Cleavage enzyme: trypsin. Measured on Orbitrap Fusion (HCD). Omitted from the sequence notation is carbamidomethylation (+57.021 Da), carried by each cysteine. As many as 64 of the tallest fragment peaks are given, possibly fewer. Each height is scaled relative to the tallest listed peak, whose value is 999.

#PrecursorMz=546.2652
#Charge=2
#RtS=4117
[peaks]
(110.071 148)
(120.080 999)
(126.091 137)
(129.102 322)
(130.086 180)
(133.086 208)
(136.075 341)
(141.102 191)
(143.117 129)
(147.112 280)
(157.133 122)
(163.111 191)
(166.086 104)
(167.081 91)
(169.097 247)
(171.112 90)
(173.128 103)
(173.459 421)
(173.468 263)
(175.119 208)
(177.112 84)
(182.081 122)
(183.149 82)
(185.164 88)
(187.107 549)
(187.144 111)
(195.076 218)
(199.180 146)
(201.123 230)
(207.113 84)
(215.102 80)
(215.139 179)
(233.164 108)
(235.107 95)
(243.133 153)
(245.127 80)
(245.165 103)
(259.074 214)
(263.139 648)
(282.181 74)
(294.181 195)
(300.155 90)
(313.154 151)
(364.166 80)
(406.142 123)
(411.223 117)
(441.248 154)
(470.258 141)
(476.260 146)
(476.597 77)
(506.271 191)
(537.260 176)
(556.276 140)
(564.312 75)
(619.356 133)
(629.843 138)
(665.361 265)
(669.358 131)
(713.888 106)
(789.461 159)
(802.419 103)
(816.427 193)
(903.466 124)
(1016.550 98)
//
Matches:
1) QM[Oxidation]FLDFFK (0.99)
Molecular formula: C53H74N10O13S
Calculated monoisotopic mass: 1090.5158 Da
Precursor mass error: +0.1 ppm
Bonds covered: 6 of 7
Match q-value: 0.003
Order taken from the database: Q1-M2
Identified fragments: 120.080 imm F, 129.102 y1-H2O, 130.086 y1-NH3, 147.112 y1, 259.074 b2-NH3, 294.181 y2, 406.142 b3-NH3, 441.248 y3, 537.260 p-H2O++, 556.276 y4, 669.358 y5, 816.427 y6